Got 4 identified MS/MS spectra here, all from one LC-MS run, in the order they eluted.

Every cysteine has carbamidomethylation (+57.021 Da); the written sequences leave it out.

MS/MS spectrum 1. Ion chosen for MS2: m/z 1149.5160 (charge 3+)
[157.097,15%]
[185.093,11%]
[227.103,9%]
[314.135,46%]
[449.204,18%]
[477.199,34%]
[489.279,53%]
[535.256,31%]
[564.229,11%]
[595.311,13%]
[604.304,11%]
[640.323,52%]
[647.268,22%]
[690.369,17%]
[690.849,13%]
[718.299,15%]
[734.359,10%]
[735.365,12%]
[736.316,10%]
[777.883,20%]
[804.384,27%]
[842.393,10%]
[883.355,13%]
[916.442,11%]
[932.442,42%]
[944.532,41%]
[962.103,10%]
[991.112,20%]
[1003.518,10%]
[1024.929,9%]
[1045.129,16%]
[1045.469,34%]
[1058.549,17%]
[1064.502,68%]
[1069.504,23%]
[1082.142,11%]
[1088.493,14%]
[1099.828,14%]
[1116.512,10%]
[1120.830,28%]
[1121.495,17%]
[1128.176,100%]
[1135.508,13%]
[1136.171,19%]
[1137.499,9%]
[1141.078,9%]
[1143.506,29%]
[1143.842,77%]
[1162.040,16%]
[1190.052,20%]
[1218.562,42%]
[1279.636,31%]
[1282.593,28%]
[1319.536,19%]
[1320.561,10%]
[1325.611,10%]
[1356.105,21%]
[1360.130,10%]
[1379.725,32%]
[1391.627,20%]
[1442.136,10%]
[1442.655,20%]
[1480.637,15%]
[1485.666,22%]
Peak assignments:
  489.279 y4
  604.304 y5 +D
  804.384 y7 +AE
  932.442 y8 +Q
  1069.504 y9 +H
  535.256 y9++
  1279.636 y11 +PL
  640.323 y11++
  690.849 y12++ +T
  734.359 y13++ +S
  777.883 y14++ +S
  842.393 y15++ +E
  1064.502 y19++
  1190.052 y22++ +GGH
  1218.562 y23++ +G
  1282.593 y25++ +GA
  1356.105 y26++ +M[+15.9949]
  1391.627 y27++ +A
  1442.136 y28++ +T
  1485.666 y29++ +S
  1045.129 y30+++ +Y
  185.093 b2 +SP
  314.135 b3 +E
  477.199 b4 +Y
  564.229 b5 +S
  736.316 b7 +TA
  883.355 b8 +M[+15.9949]
  1319.536 b14
  647.268 b6-H2O
  718.299 b7-H2O
  1024.929 b21-H2O++
  157.097 a2
  449.204 a4
  1128.176 parent-CH4SO+++
  1143.506 parent-H2O+++
  1143.842 parent-NH3+++
  227.103 internal-PE
  1045.469 y30+++ isotope
Candidate: SPEYSTAM[+15.9949]GAGGGHPEAFESSTPLHQAEDSQVR [99%]
Bond coverage: 20 of 32

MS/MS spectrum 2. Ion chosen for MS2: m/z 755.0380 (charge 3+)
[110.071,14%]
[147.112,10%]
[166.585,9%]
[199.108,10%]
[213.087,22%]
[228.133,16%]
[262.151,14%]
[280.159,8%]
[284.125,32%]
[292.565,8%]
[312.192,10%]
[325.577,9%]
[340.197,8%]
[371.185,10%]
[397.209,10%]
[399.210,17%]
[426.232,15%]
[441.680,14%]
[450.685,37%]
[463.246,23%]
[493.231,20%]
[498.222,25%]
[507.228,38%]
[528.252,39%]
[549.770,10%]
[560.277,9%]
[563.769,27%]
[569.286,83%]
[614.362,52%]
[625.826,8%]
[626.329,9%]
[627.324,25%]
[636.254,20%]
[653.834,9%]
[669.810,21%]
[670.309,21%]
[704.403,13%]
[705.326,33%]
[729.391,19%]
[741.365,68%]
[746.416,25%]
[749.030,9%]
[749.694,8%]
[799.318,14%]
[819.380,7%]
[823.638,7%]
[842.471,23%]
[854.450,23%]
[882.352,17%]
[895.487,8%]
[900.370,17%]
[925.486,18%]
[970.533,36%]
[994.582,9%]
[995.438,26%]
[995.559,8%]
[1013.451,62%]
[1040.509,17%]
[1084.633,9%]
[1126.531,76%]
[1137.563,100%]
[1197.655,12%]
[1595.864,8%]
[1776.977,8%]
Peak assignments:
  262.151 y2 +SR
  399.210 y3 +H
  528.252 y4 +E
  627.324 y5 +V
  741.365 y6 +N
  371.185 y6++
  854.450 y7 +L
  925.486 y8 +A
  463.246 y8++
  1040.509 y9 +D
  1137.563 y10 +P
  569.286 y10++
  625.826 y11++ +L
  636.254 b5
  799.318 b6 +Y
  900.370 b7 +T
  450.685 b7++
  1013.451 b8 +L
  507.228 b8++
  1126.531 b9 +L
  563.769 b9++
  669.810 b11++ +PD
  705.326 b12++ +A
  560.277 y10-H2O++
  882.352 b7-H2O
  441.680 b7-H2O++
  995.438 b8-H2O
  498.222 b8-H2O++
  749.030 parent-H2O+++
  213.087 internal-PD
  228.133 internal-LN
  284.125 internal-PDA
  397.209 internal-LPDA
  110.071 immonium H
  626.329 y11++ isotope
  670.309 b11++ isotope
Candidate: [-17.0265]-QSYHHYTLLPDALNVEHSR [99%]
Bond coverage: 13 of 18

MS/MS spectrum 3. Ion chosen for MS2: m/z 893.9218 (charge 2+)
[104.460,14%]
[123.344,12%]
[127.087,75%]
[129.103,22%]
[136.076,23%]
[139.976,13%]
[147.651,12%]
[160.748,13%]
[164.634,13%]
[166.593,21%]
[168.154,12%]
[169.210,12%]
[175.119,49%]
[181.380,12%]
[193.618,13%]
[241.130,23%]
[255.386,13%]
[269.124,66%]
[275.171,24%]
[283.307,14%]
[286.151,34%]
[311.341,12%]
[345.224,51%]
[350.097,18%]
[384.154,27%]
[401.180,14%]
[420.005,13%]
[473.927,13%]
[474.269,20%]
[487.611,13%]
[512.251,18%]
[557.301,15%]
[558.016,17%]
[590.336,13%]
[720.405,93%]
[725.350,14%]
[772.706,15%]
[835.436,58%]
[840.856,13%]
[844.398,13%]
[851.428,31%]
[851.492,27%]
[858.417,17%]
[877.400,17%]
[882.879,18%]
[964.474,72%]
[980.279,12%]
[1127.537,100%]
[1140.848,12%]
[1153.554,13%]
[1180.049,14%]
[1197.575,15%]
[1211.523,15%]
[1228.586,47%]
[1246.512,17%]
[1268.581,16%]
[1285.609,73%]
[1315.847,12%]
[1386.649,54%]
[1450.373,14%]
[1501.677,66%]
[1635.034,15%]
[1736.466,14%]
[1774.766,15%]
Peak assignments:
  175.119 y1 +R
  345.224 y3 +GL
  474.269 y4 +E
  720.405 y6 +FV
  835.436 y7 +D
  964.474 y8 +E
  1127.537 y9 +Y
  1228.586 y10 +T
  1285.609 y11 +G
  1386.649 y12 +T
  1501.677 y13 +D
  286.151 b2 +[+43.0058]-NK
  401.180 b3 +D
  1268.581 y11-NH3
  269.124 b2-NH3
  384.154 b3-NH3
  136.076 immonium Y
Candidate: [+43.0058]-NKDTGTYEDFVEGLR [99%]
Bond coverage: 11 of 14

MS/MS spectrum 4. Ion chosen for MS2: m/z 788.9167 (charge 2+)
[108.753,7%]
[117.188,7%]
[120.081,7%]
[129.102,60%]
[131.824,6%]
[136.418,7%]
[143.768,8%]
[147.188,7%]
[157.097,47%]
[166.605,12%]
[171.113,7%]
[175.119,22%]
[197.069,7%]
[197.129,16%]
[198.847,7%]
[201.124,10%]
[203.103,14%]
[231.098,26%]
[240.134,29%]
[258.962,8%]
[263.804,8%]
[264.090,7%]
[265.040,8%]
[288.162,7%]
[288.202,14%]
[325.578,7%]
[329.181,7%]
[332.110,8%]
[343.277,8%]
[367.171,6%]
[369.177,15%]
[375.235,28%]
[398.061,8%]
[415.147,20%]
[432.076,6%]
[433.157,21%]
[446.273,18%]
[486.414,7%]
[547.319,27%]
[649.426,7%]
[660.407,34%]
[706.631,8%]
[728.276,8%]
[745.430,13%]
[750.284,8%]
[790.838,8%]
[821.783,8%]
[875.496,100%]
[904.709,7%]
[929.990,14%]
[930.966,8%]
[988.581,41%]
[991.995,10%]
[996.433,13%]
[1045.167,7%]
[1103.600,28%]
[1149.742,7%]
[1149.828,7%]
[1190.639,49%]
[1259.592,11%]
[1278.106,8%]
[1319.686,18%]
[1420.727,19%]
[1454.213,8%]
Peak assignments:
  175.119 y1 +R
  288.202 y2 +I
  375.235 y3 +S
  446.273 y4 +A
  547.319 y5 +T
  660.407 y6 +L
  875.496 y8 +SQ
  988.581 y9 +L
  1103.600 y10 +D
  1190.639 y11 +S
  1319.686 y12 +E
  1420.727 y13 +T
  157.097 b1 +[+43.0058]-I
  240.134 b2-H2O
  369.177 b3-H2O
  129.102 a1
  201.124 internal-LS
  203.103 internal-TE-CO
  231.098 internal-TE
  329.181 internal-LSQ
  332.110 internal-ESD
  433.157 internal-TESD
Candidate: [+43.0058]-ITESDLSQLTASIR [99%]
Bond coverage: 12 of 13

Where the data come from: Species: Homo sapiens. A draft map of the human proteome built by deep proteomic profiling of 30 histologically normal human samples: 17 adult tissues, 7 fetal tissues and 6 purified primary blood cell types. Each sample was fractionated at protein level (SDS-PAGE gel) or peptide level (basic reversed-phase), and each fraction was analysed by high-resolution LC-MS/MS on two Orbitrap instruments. Sample details: clinical group: histologically normal; time: adult; material: esophagus; extract: basic reversed-phase peptide fractionation; method: basic reversed-phase fractionation, LTQ Orbitrap Velos; fraction: 17. Digest: trypsin. Fragmentation was carried out by HCD.